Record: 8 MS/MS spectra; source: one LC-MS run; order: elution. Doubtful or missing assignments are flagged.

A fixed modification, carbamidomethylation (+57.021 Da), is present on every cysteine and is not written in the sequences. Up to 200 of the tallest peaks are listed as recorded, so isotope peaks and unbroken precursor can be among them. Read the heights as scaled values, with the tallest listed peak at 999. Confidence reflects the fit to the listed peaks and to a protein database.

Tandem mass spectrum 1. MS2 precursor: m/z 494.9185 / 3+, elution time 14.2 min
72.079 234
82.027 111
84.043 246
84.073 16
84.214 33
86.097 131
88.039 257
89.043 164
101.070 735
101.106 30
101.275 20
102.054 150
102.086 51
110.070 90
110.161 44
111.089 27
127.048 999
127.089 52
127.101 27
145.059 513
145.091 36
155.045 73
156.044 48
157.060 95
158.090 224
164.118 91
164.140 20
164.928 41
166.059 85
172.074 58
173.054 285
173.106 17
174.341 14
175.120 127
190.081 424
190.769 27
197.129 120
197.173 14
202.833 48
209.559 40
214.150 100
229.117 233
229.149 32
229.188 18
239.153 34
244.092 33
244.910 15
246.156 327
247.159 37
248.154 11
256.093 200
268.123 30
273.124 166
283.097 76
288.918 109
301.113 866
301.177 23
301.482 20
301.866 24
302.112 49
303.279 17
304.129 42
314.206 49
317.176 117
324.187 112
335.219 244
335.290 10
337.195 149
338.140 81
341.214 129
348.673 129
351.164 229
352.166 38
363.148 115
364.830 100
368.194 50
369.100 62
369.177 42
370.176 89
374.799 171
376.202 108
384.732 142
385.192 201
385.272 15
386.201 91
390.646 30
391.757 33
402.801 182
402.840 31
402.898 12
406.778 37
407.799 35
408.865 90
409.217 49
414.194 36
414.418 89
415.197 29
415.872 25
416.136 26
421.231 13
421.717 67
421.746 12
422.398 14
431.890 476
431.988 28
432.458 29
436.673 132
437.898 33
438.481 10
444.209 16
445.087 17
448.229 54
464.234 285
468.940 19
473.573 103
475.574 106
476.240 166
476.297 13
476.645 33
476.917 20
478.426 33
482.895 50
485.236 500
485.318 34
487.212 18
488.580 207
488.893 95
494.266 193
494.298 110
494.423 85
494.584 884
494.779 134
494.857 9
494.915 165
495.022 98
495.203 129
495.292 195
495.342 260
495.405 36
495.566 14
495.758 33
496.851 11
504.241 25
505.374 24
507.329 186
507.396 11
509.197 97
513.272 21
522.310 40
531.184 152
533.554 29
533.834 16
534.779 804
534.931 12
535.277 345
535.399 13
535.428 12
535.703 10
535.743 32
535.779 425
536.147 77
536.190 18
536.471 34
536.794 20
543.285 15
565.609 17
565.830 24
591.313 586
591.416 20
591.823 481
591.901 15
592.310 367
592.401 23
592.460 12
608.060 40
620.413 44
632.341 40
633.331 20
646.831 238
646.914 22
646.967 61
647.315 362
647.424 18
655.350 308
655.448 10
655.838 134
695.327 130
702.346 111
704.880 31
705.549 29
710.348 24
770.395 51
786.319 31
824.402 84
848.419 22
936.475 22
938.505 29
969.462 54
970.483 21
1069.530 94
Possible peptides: {"GDQIVEAHKEEAR picked at isotope +1": "near certain"}
Explained intensity: 39% | Backbone bonds with an ion: 10 of 12 | Stretches of unproven order: E6-A7
What each peak is:
* 301.113 = b3
* 534.779 = y9(2+)
* 101.070 = imm(Q)
* 591.313 = y10(2+)
* 145.059 = a2
* 485.236 = y8(2+)
* 535.277 = y9(2+) M+1
* 246.156 = y2
* 655.350 = y11(2+)
* 173.054 = b2
* 88.039 = imm(D)
* 84.043 = imm(E-H2O)
* 646.831 = y11-NH3(2+)
* 72.079 = imm(V)
* 158.090 = y1-NH3
* 488.580 = p-H2O(3+)
* 385.192 = y6(2+)
* 273.124 = a3
* 476.240 = y8-H2O(2+)
* 102.054 = imm(E)
* 337.195 = AHK internal
* 86.097 = imm(L/I)
* 695.327 = b7-H2O
* 341.214 = QIV internal
* 175.120 = y1
* 376.202 = y6-H2O(2+)
* 475.574 = y12(3+)
* 386.201 = a4
* 110.070 = imm(H)
* 283.097 = b3-H2O
* 155.045 = b2-H2O
* 969.462 = y8
* 632.341 = y5
* 247.159 = y2 M+1
* 414.194 = b4
* 101.106 = imm(K)
* 504.241 = y4
* 513.272 = b5
* 487.212 = y4-NH3

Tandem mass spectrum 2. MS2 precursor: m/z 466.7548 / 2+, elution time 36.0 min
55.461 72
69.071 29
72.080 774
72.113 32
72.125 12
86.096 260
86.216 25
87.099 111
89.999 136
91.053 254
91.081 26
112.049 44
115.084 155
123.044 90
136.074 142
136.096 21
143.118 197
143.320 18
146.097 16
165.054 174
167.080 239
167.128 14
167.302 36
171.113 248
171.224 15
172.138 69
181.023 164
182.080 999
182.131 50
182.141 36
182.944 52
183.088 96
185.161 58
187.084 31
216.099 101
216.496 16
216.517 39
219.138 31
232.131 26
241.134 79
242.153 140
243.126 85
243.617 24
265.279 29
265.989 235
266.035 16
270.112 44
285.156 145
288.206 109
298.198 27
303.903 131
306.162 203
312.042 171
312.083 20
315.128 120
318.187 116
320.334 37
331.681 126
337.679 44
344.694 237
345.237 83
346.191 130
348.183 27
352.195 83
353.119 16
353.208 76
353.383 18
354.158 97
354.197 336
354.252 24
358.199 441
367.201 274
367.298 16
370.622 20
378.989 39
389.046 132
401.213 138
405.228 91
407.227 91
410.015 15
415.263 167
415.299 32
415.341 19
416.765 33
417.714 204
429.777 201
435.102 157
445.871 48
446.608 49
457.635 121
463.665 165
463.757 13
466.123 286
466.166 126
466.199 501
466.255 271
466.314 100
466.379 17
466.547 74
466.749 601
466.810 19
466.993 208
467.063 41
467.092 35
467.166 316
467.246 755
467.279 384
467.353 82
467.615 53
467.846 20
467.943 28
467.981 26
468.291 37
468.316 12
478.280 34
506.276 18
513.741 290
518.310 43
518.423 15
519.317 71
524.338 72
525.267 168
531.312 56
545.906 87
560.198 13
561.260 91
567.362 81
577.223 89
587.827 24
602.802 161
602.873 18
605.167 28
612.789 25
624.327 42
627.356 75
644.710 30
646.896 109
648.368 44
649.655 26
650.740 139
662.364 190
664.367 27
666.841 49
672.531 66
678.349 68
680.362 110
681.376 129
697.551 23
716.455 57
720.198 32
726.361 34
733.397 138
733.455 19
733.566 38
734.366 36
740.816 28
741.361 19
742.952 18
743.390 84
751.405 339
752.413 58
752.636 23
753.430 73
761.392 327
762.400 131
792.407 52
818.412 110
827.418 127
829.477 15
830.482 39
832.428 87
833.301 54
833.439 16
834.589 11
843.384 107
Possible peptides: {"VANELVMR picked at isotope +1": "likely"}
What each peak is:
* 72.080 = imm(V)
* 761.392 = y6
* 466.255 = p(2+)
* 86.096 = imm(L/I)
* 171.113 = b2
* 306.162 = y2
* 143.118 = a2
* 285.156 = b3
* 762.400 = y6 M+1
* 405.228 = y3
* 832.428 = y7
* 743.390 = y6-H2O
* 519.317 = y4 M+1
* 518.310 = y4

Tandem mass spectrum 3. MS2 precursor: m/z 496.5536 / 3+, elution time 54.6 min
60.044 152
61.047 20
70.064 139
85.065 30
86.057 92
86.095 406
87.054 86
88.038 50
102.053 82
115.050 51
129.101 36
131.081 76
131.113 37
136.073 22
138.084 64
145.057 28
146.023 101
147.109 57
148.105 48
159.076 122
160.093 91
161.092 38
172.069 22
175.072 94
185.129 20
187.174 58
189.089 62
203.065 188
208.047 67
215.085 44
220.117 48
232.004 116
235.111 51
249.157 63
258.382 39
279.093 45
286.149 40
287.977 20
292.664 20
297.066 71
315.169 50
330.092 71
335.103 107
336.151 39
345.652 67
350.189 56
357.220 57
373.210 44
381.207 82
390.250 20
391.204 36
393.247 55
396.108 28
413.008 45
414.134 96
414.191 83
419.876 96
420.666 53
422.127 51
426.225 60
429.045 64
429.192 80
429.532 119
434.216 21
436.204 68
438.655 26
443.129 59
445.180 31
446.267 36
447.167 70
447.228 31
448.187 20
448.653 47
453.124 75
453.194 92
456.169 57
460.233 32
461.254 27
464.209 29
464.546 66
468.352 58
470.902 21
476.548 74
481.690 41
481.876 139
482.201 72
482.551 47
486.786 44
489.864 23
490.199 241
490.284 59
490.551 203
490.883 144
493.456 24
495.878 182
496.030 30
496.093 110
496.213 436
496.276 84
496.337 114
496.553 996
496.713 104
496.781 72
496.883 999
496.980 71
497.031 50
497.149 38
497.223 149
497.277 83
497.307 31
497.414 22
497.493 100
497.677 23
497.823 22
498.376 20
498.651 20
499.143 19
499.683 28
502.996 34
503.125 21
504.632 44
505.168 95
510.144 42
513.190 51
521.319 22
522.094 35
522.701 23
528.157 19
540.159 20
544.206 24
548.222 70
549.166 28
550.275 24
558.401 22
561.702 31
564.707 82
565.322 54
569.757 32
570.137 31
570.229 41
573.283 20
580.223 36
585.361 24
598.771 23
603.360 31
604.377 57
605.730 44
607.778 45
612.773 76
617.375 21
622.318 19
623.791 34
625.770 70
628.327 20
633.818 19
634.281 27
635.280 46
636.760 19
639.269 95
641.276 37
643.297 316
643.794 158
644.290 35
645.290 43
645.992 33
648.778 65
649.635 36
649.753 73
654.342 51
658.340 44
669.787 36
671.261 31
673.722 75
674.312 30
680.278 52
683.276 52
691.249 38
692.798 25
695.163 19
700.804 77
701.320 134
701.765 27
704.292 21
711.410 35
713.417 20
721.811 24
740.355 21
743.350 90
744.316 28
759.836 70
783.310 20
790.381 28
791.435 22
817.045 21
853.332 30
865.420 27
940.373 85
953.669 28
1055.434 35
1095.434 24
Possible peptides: unidentified

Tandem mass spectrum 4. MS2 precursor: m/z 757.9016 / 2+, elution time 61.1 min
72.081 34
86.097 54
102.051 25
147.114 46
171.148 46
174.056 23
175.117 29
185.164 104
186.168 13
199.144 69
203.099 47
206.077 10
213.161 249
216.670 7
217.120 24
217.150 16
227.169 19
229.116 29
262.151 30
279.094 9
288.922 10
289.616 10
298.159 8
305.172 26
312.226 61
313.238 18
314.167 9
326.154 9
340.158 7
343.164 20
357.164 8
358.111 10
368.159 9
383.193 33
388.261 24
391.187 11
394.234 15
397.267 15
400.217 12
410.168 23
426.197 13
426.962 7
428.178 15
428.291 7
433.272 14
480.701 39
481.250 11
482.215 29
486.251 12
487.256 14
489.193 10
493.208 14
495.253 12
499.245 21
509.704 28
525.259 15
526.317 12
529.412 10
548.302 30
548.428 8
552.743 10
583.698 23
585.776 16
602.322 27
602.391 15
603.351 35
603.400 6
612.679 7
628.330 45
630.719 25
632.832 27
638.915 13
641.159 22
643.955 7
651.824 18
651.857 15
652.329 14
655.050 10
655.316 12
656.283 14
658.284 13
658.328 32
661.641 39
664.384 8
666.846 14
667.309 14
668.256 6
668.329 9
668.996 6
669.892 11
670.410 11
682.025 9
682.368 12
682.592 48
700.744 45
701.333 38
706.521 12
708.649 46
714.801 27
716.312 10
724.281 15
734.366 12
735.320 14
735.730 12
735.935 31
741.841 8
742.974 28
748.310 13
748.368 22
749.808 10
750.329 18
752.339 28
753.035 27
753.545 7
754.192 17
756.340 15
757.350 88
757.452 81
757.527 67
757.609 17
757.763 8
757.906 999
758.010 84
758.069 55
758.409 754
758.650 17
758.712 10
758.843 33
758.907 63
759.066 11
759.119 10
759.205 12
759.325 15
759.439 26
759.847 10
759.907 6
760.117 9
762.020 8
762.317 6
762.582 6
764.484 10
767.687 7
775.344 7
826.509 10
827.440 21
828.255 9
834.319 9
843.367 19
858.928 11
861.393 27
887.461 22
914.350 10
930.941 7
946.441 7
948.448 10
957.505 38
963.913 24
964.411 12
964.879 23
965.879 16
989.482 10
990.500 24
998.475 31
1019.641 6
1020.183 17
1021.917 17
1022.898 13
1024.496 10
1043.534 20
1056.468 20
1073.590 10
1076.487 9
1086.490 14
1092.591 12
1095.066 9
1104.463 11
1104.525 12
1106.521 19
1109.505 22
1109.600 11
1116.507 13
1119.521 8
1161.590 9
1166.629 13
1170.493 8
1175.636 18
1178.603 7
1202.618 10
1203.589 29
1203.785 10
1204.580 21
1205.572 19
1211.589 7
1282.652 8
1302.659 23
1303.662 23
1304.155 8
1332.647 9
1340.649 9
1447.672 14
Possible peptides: no peptide assigned

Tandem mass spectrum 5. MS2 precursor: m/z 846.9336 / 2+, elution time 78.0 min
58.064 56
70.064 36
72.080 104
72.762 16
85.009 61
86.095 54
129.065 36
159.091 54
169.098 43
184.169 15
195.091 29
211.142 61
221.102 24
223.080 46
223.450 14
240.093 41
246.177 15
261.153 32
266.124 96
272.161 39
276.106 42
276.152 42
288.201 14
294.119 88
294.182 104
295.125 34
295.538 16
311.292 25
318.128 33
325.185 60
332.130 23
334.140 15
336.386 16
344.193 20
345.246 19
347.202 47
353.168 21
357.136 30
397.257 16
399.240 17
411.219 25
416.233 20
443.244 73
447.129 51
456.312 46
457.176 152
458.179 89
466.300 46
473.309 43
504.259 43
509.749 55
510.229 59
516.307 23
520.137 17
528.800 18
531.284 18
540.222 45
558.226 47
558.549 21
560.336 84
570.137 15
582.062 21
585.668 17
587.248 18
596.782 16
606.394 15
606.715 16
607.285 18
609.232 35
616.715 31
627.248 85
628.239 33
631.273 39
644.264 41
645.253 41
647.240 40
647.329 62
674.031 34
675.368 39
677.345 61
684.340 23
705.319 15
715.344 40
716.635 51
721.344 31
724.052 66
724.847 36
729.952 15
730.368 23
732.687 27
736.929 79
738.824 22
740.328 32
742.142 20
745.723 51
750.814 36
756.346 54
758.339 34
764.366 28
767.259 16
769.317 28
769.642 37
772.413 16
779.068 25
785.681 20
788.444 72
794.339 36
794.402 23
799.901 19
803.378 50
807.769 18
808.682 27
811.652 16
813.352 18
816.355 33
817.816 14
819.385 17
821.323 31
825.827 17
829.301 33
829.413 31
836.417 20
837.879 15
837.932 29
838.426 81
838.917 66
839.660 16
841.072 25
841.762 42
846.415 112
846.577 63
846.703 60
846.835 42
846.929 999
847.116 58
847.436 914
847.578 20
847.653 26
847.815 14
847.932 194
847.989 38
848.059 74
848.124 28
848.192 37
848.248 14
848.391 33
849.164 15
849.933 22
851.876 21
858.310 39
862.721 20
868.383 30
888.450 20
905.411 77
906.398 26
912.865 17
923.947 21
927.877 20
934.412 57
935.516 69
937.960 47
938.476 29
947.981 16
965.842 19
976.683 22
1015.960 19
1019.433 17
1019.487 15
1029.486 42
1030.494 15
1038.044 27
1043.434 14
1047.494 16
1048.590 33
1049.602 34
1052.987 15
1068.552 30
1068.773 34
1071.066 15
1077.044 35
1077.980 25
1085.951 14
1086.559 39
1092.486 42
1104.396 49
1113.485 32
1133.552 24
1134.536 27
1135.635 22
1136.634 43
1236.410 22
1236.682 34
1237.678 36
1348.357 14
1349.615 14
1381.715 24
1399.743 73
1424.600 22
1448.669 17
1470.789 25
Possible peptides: {"(+27.99)-GHAYTSLFIDSQVVK": "very likely"}
Explained intensity: 42% | Backbone bonds with an ion: 12 of 14 | Stretches of unproven order: G1-H2, V14-K15
What each peak is:
* 846.929 = p(2+)
* 847.436 = p(2+) M+1
* 457.176 = b4
* 72.080 = imm(V)
* 266.124 = a3
* 458.179 = b4 M+1
* 294.119 = b3
* 627.248 = b6-H2O
* 560.336 = y5
* 838.426 = p-NH3(2+)
* 905.411 = b8
* 1399.743 = y12
* 788.444 = y7
* 935.516 = y8
* 509.749 = b9(2+)
* 86.095 = imm(L/I)
* 558.226 = b5
* 223.080 = b2
* 540.222 = b5-H2O
* 473.309 = y4
* 276.106 = b3-H2O
* 645.253 = b6
* 715.344 = b13-H2O(2+)
* 675.368 = y6
* 1237.678 = y11 M+1
* 1049.602 = y9 M+1
* 758.339 = b7
* 1236.682 = y11
* 295.125 = b3 M+1
* 1048.590 = y9
* 740.328 = b7-H2O
* 837.932 = p-H2O(2+)
* 195.091 = a2
* 1470.789 = y13
* 1381.715 = y12-H2O
* 1135.635 = y10
* 345.246 = y3
* 246.177 = y2

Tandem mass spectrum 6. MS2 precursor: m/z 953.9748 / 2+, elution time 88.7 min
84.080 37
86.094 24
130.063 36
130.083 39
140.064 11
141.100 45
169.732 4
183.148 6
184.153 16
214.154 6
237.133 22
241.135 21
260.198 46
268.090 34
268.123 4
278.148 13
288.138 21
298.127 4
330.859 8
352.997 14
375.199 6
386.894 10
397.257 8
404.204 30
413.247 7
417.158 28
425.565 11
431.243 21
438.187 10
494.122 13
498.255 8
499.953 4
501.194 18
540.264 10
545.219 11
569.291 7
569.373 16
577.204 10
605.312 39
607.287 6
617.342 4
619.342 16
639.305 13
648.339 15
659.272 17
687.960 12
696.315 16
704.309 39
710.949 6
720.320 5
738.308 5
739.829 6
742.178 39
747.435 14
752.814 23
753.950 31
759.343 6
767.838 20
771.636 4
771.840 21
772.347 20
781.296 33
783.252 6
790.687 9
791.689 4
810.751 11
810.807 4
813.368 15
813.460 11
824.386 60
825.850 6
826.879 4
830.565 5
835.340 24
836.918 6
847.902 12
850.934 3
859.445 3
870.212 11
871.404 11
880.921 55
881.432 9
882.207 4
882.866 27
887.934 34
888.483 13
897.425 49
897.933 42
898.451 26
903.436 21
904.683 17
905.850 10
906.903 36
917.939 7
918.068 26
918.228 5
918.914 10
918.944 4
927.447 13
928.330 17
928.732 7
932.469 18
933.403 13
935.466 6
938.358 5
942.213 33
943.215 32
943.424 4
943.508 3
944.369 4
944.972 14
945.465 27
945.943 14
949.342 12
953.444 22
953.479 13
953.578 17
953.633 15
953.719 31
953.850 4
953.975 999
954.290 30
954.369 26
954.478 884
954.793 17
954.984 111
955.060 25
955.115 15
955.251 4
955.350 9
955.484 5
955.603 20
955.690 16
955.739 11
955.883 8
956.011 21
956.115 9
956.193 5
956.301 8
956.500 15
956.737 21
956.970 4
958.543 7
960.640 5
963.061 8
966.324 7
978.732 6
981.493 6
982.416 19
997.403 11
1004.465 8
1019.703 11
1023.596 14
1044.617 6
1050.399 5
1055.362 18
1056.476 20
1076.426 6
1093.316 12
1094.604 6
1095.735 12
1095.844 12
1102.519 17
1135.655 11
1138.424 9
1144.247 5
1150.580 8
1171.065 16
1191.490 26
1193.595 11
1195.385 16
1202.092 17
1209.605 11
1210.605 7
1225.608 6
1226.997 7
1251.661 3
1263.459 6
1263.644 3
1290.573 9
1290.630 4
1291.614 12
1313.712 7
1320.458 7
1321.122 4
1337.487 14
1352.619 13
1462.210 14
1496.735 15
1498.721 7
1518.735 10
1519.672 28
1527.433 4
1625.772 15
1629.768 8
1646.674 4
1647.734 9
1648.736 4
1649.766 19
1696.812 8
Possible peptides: no reliable match

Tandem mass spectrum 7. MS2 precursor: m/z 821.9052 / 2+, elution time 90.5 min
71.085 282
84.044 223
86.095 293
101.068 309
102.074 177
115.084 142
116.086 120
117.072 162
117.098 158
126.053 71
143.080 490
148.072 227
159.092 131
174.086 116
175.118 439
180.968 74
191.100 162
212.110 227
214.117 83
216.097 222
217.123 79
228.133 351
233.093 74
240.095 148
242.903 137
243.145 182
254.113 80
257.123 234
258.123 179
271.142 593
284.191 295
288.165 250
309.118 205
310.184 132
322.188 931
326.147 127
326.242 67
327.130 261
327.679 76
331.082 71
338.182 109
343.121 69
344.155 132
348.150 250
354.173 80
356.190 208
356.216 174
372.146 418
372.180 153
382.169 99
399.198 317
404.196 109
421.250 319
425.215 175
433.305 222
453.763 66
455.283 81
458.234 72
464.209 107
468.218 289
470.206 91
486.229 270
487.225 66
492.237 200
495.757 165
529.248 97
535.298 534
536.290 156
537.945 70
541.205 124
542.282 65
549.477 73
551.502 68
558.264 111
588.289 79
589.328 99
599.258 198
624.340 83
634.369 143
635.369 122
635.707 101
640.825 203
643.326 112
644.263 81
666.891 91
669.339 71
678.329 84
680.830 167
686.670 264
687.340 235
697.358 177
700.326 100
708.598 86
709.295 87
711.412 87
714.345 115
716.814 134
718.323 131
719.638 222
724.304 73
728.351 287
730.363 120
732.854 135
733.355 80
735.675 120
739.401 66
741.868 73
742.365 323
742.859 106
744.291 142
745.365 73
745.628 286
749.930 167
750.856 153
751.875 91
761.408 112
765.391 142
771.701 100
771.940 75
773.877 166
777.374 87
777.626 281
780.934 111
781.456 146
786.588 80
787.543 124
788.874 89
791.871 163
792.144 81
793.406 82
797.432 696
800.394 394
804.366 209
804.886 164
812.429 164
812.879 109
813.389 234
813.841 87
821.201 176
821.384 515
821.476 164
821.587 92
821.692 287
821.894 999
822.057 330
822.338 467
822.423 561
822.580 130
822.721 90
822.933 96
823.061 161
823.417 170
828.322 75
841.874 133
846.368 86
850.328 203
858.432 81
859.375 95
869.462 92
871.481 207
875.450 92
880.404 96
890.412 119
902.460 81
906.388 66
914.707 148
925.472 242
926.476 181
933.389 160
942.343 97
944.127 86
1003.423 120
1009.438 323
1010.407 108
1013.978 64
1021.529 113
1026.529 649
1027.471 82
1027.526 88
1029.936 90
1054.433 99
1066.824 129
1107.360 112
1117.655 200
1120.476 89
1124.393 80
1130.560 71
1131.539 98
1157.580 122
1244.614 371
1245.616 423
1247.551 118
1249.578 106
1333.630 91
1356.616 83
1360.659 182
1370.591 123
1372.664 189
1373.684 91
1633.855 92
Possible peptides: {"(+43.01)-VQQSMTQYVNVFR": "very likely"}
Explained intensity: 29% | Backbone bonds with an ion: 12 of 12 | Stretches of unproven order: none
What each peak is:
* 322.188 = y2
* 797.432 = y6
* 1026.529 = y8
* 271.142 = b2
* 535.298 = y4
* 143.080 = b1
* 175.118 = y1
* 1245.616 = y10 M+1
* 1244.614 = y10
* 742.365 = y12-NH3(2+)
* 1009.438 = b8
* 421.250 = y3
* 399.198 = b3
* 468.218 = b4-H2O
* 486.229 = b4
* 925.472 = y7
* 813.389 = p-NH3(2+)
* 84.044 = imm(Q-NH3)
* 599.258 = b5-H2O
* 1372.664 = y11
* 243.145 = a2
* 926.476 = y7 M+1
* 750.856 = y12(2+)
* 634.369 = y5
* 115.084 = a1
* 344.155 = QQS internal
* 718.323 = b6
* 326.147 = QQS-H2O internal
* 1157.580 = y9
* 635.369 = y5 M+1
* 382.169 = b3-NH3
* 1027.526 = y8 M+1
* 846.368 = b7
* 678.329 = y11-NH3(2+)
* 254.113 = b2-NH3
* 741.868 = y12-H2O(2+)
* 458.234 = a4

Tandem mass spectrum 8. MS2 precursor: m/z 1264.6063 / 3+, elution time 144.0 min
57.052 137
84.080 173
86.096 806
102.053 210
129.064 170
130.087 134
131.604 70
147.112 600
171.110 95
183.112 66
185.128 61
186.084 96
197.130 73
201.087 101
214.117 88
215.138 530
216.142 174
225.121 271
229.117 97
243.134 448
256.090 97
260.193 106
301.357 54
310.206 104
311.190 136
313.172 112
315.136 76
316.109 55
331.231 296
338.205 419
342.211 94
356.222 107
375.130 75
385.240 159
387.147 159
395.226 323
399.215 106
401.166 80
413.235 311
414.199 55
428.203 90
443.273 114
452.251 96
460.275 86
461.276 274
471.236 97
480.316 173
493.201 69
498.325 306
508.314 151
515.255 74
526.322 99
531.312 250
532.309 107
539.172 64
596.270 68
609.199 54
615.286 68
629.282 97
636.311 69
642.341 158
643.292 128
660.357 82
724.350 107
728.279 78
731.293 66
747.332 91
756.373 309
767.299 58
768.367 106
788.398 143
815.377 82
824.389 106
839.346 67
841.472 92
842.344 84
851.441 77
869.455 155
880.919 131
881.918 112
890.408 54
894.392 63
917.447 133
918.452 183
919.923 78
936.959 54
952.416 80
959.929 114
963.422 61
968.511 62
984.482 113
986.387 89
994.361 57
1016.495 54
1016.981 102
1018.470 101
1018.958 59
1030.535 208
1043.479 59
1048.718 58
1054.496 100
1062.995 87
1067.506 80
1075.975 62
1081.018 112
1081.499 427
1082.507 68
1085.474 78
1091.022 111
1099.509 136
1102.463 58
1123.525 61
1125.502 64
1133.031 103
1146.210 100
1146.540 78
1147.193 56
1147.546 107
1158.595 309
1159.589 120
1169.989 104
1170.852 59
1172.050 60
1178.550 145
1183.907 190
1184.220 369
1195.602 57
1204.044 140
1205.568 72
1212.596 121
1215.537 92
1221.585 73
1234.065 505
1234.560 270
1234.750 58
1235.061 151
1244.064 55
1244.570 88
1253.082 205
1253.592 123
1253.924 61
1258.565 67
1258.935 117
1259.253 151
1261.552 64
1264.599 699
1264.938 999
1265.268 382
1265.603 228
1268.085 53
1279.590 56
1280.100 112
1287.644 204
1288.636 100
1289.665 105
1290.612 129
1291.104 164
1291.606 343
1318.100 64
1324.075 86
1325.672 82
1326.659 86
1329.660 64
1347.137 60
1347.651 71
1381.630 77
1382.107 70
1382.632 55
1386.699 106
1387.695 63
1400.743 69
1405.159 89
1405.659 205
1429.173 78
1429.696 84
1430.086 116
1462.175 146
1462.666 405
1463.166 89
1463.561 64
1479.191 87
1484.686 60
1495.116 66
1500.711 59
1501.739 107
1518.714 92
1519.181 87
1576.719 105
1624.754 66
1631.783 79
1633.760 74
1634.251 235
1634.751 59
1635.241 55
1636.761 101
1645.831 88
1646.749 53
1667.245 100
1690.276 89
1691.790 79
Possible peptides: {"ELLGLDDIDDILGQIDEAAEMNVEQLEQEAEAIK plus a sodium ion in place of a proton (+21.982 Da), site not determined": "very likely"}
What each peak is:
* 1264.938 = p(3+) M+1
* 86.096 = imm(L/I)
* 1264.599 = p(3+)
* 147.112 = y1
* 215.138 = a2
* 1234.065 = y22(2+)
* 243.134 = b2
* 1081.499 = b10-H2O
* 338.205 = b3-H2O
* 1462.666 = y26(2+) M+1
* 1265.268 = p(3+) M+2
* 1291.606 = y23(2+) M+2
* 395.226 = b4-H2O
* 413.235 = b4
* 756.373 = b7
* 1158.595 = y10
* 498.325 = a5
* 331.231 = y3
* 225.121 = b2-H2O
* 1234.560 = y22(2+) M+1
* 531.312 = y5
* 1634.251 = y29(2+) M+1
* 1265.603 = p(3+) M+3
* 102.053 = a1
* 1030.535 = y9
* 1287.644 = y11
* 216.142 = a2 M+1
* 84.080 = imm(K-NH3)
* 1291.104 = y23(2+) M+1
* 385.240 = a4
* 387.147 = EQE internal
* 642.341 = y6-H2O
* 869.455 = b8
* 1235.061 = y22(2+) M+2
* 508.314 = b5-H2O
* 1462.175 = y26(2+)
* 788.398 = y7
* 1099.509 = b10
* 130.087 = y1-NH3
* 917.447 = y8
* 880.919 = y15(2+)
* 1290.612 = y23(2+)
* 1212.596 = b11
* 1159.589 = y10 M+1
* 1258.935 = p-NH3(3+)
* 984.482 = b9
* 356.222 = b3
* 1386.699 = y12
* 260.193 = y2
* 201.087 = EA internal
* 526.322 = b5
* 229.117 = LD internal
* 186.084 = GQ internal
* 171.110 = LG internal
* 1518.714 = y27(2+)
* 1690.276 = y30(2+)
* 1463.166 = y26(2+) M+2
* 214.117 = NV internal
* 460.275 = y4
* 1325.672 = b12
* 660.357 = y6
* 401.166 = GLDD internal
* 1631.783 = y14
* 851.441 = b8-H2O
* 375.130 = EMN internal
* 1633.760 = y29(2+)
* 1221.585 = y33(3+)
* 1205.568 = y21(2+)
* 1082.507 = b10-H2O M+1
* 1624.754 = y29-H2O(2+)
* 1387.695 = y12 M+1
* 1075.975 = y19-H2O(2+)
* 185.128 = AI internal
* 1347.137 = y24(2+)
* 1634.751 = y29(2+) M+2
* 1635.241 = y29(2+) M+3

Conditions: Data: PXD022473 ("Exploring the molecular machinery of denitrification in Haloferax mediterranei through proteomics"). Sampled organism(s): Haloferax mediterranei ATCC 33500. Sample conditions: strain: R-4 (ATCC 33500); material: membrane fraction (detergent micelles); genotype: wild type; treatment: anaerobic with 50 mM nitrate (denitrifying); time: 6 days anaerobic incubation; medium: 20% salt water with 0.5% yeast extract; extract: Triton X-100 solubilised membrane proteins; method: reversed-phase peptide LC, positive ESI QTOF, Auto MS/MS. The proteins underwent trypsin digestion. The peptide ions were fragmented by CID.